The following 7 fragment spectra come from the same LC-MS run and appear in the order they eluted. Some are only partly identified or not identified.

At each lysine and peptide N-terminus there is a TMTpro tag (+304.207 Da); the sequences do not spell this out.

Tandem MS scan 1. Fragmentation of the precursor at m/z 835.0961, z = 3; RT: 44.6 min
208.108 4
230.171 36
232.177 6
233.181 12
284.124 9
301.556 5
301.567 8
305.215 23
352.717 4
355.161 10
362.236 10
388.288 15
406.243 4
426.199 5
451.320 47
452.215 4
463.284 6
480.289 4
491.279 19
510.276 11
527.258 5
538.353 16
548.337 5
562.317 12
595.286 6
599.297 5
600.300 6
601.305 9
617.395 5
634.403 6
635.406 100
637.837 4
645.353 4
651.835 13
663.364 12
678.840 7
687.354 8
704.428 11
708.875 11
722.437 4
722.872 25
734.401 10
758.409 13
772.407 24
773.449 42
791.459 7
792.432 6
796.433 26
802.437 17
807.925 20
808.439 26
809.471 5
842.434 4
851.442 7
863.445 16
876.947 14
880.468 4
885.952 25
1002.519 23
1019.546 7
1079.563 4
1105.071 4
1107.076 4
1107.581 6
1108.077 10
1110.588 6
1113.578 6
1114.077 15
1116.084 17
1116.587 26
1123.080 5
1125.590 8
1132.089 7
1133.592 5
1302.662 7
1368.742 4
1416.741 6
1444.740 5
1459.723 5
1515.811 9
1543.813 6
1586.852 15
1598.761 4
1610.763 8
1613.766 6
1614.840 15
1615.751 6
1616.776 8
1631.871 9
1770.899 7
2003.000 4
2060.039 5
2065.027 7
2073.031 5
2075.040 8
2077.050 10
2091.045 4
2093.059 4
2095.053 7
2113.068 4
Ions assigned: 451.320 y1+ +K, 538.353 y2+ +S, 635.406 y3+ +P, 362.236 b1+ +G, 491.279 b2+ +E, 562.317 b3+ +A, 663.364 b4+ +T, 734.401 b5+ +A, 863.445 b6+ +E, 1019.546 b7+ +R, 510.276 b7++, 1302.662 b10+ +PGE, 651.835 b10++, 687.354 b11++ +A, 1444.740 b12+ +A, 722.872 b12++, 1543.813 b13+ +V, 772.407 b13++, 1614.840 b14+ +A, 807.925 b14++, 851.442 b15++ +S, 617.395 y3-H2O+, 704.428 y4-H3PO4+, 352.717 y4-H3PO4++, 791.459 y5-H3PO4+, 645.353 b4-H2O+, 1002.519 b7-NH3+, 678.840 b11-NH3++, 842.434 b15-H2O++, 1770.899 b16-H3PO4+, 885.952 b16-H3PO4++, 463.284 a2+, 1416.741 a12+, 1515.811 a13+, 1586.852 a14+, 802.437 parent-H3PO4+++, 284.124 PGE internal, 355.161 PGEA internal, 426.199 PGEAA internal, 305.215 whole tag
Suggested sequence: GEATAERPGEAAVASS[Phospho]PSK
Match confidence: very likely, 90%
Could also be: GEATAERPGEAAVAS[Phospho]SPSK, long shot, 10%
Too few site-determining ions to place the modification firmly.
PTMs: phosphorylation on S16
Calculated monoisotopic mass: 2502.2612 Da
Mass error: +2.1 ppm
Bond coverage: 16 of 18
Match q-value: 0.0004

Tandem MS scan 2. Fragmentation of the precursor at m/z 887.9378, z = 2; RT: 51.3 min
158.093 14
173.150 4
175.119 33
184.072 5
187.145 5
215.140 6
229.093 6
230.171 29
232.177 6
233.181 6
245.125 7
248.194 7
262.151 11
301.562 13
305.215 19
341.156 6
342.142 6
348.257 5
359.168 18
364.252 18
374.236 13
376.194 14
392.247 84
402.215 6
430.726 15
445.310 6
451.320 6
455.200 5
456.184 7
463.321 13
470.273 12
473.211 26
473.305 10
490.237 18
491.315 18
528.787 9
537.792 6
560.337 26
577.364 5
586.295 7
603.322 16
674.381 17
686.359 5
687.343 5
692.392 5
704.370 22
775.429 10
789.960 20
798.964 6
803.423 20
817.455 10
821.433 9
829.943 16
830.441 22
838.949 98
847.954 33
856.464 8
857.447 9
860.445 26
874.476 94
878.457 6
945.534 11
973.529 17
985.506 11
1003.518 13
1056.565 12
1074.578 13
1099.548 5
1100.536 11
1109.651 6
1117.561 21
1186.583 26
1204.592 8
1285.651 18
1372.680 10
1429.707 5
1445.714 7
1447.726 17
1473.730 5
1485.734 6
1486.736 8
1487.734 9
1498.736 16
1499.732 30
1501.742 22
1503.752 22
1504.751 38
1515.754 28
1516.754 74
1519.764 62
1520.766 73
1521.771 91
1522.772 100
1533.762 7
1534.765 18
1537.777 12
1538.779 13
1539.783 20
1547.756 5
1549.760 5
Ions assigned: 175.119 y1+ +R, 262.151 y2+ +S, 376.194 y3+ +N, 490.237 y4+ +N, 603.322 y5+ +L, 704.370 y6+ +T, 817.455 y7+ +L, 874.476 y8+ +G, 1003.518 y9+ +E, 1117.561 y10+ +N, 392.247 b1+ +S, 491.315 b2+ +V, 158.093 y1-NH3+, 245.125 y2-NH3+, 359.168 y3-NH3+, 473.211 y4-NH3+, 586.295 y5-NH3+, 686.359 y6-H2O+, 687.343 y6-NH3+, 856.464 y8-H2O+, 857.447 y8-NH3+, 985.506 y9-H2O+, 1099.548 y10-H2O+, 1100.536 y10-NH3+, 1186.583 y11-H3PO4+, 473.305 b2-H2O+, 560.337 b3-H3PO4+, 674.381 b4-H3PO4+, 803.423 b5-H3PO4+, 860.445 b6-H3PO4+, 973.529 b7-H3PO4+, 1074.578 b8-H3PO4+, 364.252 a1+, 463.321 a2+, 838.949 parent-H3PO4++, 187.145 LT-CO internal, 215.140 LT internal, 229.093 NN internal, 305.215 whole tag
Suggested sequence: SVS[Phospho]NEGLTLNNSR
Match confidence: near certain, 99%
PTMs: phosphorylation on S3
Calculated monoisotopic mass: 1773.8583 Da
Mass error: +1.5 ppm
Bond coverage: 12 of 12

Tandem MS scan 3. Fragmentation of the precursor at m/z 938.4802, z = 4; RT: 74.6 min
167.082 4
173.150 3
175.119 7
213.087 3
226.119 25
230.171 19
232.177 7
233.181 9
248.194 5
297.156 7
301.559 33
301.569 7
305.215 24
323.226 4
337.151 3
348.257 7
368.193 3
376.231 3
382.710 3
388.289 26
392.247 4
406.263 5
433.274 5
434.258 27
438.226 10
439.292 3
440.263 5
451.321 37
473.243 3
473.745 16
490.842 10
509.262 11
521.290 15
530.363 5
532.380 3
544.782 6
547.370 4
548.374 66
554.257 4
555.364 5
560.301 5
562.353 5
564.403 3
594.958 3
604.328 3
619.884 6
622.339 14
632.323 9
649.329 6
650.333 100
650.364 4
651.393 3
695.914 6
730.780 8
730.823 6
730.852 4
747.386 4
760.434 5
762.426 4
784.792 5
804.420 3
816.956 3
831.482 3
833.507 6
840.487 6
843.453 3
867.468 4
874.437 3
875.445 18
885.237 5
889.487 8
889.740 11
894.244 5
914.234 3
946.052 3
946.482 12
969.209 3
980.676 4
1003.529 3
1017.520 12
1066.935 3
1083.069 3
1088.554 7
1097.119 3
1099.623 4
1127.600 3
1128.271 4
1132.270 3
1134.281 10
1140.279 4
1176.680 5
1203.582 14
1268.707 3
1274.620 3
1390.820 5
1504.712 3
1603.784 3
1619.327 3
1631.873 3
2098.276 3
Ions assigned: 451.321 y1+ +K, 548.374 y2+ +P, 980.676 y3+ +K, 490.842 y3++, 555.364 y4++ +E, 619.884 y5++ +E, 434.258 b1+ +E, 521.290 b2+ +S, 650.333 b3+ +E, 747.386 b4+ +P, 875.445 b5+ +Q, 946.482 b6+ +A, 1017.520 b7+ +A, 1088.554 b8+ +A, 1203.582 b9+ +D, 1274.620 b10+ +A, 1504.712 b12+ +TE, 1603.784 b13+ +V, 1083.069 b15++ +KE, 530.363 y2-H2O+, 632.323 b3-H2O+, 406.263 a1+, 622.339 a3+, 226.119 PQ internal, 297.156 PQA internal, 368.193 PQAA internal, 532.380 VK internal, 554.257 PQAAAD internal, 562.353 KE internal, 305.215 whole tag
Suggested sequence: ESEPQAAADATEVKES[Phospho]T[Phospho]EEKPK
Match confidence: very likely, 90%
PTMs: phosphorylation on S16 and phosphorylation on T17
Calculated monoisotopic mass: 3749.8796 Da
Mass error: +3.2 ppm
Bond coverage: 18 of 21
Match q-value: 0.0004

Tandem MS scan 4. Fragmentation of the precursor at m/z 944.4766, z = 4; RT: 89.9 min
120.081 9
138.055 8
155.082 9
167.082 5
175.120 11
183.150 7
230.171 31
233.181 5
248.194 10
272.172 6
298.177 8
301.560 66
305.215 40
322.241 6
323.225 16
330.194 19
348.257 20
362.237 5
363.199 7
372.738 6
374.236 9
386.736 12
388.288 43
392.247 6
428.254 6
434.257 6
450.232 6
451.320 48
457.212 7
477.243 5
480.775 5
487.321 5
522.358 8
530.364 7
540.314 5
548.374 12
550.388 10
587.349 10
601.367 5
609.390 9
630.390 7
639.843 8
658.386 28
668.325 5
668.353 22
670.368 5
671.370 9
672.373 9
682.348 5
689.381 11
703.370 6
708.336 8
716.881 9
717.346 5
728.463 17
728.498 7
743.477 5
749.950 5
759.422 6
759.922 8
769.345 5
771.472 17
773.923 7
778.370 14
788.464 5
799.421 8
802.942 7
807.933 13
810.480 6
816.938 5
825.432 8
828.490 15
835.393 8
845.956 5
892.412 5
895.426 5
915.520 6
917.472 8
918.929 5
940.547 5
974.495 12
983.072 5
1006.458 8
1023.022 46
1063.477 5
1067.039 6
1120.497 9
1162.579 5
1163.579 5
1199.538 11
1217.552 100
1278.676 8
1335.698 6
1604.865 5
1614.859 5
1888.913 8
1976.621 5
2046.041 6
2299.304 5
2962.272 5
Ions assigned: 175.120 y1+ +R, 363.199 y3+ +TS, 450.232 y4+ +S, 778.370 y8+, 835.393 y9+ +G, 892.412 y10+ +G, 1006.458 y12+ +GG, 1063.477 y13+ +G, 1120.497 y14+ +G, 1217.552 y15+ +P, 825.432 y16++ +K, 917.472 y18++ +PS, 974.495 y20++ +GG, 1023.022 y21++ +P, 682.348 y21+++, 717.346 b10++, 1199.538 y15-H2O+, 330.194 b3-H3PO4++, 386.736 b4-H3PO4++, 477.243 b5-H2O++, 480.775 b6-H3PO4++, 1278.676 b9-H3PO4+, 639.843 b9-H3PO4++, 1335.698 b10-H3PO4+, 668.353 b10-H3PO4++, 708.336 b10-H2O++, 716.881 b11-H3PO4++, 816.938 b13-H3PO4++, 298.177 PLS internal, 771.472 PSKPG internal, 828.490 PGGPSK internal, 120.081 immonium F, 305.215 whole tag
Suggested sequence: RES[Phospho]LTSFGNGPLSPGGPSKPGGGGGGPGSSSTSR
Match confidence: near certain, 98%
PTMs: phosphorylation on S3
Calculated monoisotopic mass: 3773.8619 Da
Mass error: +4.1 ppm
Bond coverage: 15 of 33
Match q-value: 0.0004

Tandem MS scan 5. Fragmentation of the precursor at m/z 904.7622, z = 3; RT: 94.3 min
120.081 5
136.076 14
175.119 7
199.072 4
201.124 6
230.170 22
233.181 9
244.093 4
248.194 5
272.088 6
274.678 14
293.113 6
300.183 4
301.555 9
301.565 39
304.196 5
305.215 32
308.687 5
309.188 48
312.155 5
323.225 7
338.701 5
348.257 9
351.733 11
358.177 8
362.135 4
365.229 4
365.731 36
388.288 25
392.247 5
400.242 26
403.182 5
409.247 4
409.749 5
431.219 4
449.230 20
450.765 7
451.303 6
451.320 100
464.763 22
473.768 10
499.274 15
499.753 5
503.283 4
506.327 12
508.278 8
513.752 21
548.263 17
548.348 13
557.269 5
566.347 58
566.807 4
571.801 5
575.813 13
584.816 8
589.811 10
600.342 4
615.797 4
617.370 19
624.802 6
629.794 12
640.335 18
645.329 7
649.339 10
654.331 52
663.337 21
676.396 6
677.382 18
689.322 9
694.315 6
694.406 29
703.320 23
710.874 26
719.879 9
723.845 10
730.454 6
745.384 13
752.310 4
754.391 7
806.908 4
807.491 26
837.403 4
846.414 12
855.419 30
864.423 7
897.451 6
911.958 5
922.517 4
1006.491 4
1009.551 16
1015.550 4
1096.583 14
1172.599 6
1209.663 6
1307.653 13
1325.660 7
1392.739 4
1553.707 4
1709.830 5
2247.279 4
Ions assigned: 451.320 y1+ +K, 566.347 y2+ +D, 694.406 y3+ +Q, 807.491 y4+ +L, 922.517 y5+ +D, 1009.551 y6+ +S, 1096.583 y7+ +S, 1209.663 y8+ +L, 392.247 b1+ +S, 548.348 b2+ +R, 274.678 b2++, 358.177 b3++ +S[Phospho], 752.310 b9++, 676.396 y3-H2O+, 677.382 y3-NH3+, 338.701 y3-H2O++, 617.370 b3-H3PO4+, 309.188 b3-H3PO4++, 730.454 b4-H3PO4+, 365.731 b4-H3PO4++, 897.451 b5-H3PO4+, 449.230 b5-H3PO4++, 513.752 b6-H3PO4++, 557.269 b7-H3PO4++, 703.320 b9-H3PO4++, 201.124 LS internal, 244.093 QD internal, 293.113 YE internal, 403.182 LSSD internal, 136.076 immonium Y, 305.215 whole tag
Suggested sequence: SRS[Phospho]LS[Phospho]ESYELSSDLQDK
Match confidence: likely, 80%
Could also be: SRS[Phospho]LSES[Phospho]YELSSDLQDK, long shot, 15%
Too few site-determining ions to place the modification firmly.

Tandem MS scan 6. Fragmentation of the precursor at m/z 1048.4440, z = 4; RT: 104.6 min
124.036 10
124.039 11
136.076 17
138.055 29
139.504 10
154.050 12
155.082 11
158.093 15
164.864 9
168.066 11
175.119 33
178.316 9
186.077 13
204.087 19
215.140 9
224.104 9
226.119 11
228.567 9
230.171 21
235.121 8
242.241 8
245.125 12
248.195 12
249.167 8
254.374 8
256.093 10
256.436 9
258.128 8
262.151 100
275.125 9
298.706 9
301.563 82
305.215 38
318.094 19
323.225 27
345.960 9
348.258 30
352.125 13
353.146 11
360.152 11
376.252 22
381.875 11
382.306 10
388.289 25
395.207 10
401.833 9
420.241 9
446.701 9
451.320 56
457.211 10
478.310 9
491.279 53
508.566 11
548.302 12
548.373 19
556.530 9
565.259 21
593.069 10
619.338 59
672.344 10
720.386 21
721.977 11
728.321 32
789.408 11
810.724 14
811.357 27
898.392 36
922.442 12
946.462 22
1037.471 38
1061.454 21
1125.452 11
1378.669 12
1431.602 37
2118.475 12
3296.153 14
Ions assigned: 175.119 y1+ +R, 262.151 y2+ +S, 565.259 y5+ +STD, 728.321 y6+ +Y, 1125.452 y9+ +YSM[Oxidation], 376.252 b1+ +A, 491.279 b2+ +D, 548.302 b3+ +G, 619.338 b4+ +A, 720.386 b5+ +T, 922.442 b7+ +SD, 1037.471 b8+ +D, 1378.669 b11+ +LDL, 158.093 y1-NH3+, 245.125 y2-NH3+, 360.152 y3-NH3+, 811.357 y7-CH4SO+, 898.392 y8-CH4SO+, 1061.454 y9-CH4SO+, 1431.602 y13-CH4SO+, 789.408 b6-H2O+, 348.258 a1+, 226.119 APG internal, 318.094 SDD internal, 352.125 LS[Phospho]A internal, 136.076 immonium Y, 305.215 whole tag
Suggested sequence: ADGATSDDLDLHDDRLS[Phospho]YLS[Phospho]APGSEYSM[Oxidation]YSTDSR
Match confidence: long shot, 20%
Could also be: ADGATSDDLDLHDDRLSYLS[Phospho]APGS[Phospho]EYSM[Oxidation]YSTDSR, long shot, 20%; ADGATSDDLDLHDDRLS[Phospho]YLSAPGS[Phospho]EYSM[Oxidation]YSTDSR, long shot, 15%; ADGATSDDLDLHDDRLSY[Phospho]LSAPGS[Phospho]EYSM[Oxidation]YSTDSR, long shot, 10%
Too few site-determining ions to place the modification firmly.

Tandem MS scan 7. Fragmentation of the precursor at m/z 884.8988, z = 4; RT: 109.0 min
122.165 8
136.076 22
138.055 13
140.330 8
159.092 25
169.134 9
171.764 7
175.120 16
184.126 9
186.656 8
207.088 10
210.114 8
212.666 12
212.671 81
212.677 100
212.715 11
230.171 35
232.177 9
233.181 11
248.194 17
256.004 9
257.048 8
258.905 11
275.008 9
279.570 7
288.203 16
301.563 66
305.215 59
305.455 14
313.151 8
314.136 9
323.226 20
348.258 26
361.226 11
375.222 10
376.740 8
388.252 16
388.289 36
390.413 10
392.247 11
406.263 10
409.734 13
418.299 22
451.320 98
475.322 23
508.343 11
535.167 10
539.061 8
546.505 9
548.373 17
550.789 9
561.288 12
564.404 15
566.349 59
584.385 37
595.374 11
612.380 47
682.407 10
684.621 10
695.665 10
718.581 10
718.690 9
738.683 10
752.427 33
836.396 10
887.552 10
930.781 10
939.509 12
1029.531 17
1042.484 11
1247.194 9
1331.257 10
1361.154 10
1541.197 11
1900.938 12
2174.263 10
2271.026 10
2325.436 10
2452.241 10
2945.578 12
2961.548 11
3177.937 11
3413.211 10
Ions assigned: 451.320 y1+ +K, 566.349 y2+ +D, 752.427 y3+ +W, 1029.531 y5+ +NY, 418.299 b1+ +I, 475.322 b2+ +G, 612.380 b3+ +H, 375.222 b4++ +H, 409.734 b5-H3PO4++, 561.288 b8-H3PO4++, 584.385 a3+, 136.076 immonium Y, 159.092 immonium W, 305.215 whole tag
Suggested sequence: IGHHS[Phospho]TSDDS[Phospho]SAYRSVDEVNYWDK
Match confidence: long shot, 25%
Could also be: IGHHS[Phospho]TSDDSS[Phospho]AYRSVDEVNYWDK, long shot, 20%; IGHHS[Phospho]TSDDSSAYRS[Phospho]VDEVNYWDK, long shot, 20%; IGHHS[Phospho]TSDDSSAY[Phospho]RSVDEVNYWDK, long shot, 15%
Too few site-determining ions to place the modification firmly.

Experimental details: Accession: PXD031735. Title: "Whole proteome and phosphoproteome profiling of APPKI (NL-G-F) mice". Sample organism: Mus musculus. The sample: material: brain. The protein sample was treated with trypsin for digestion. MS/MS on Q Exactive HF, fragmentation by HCD.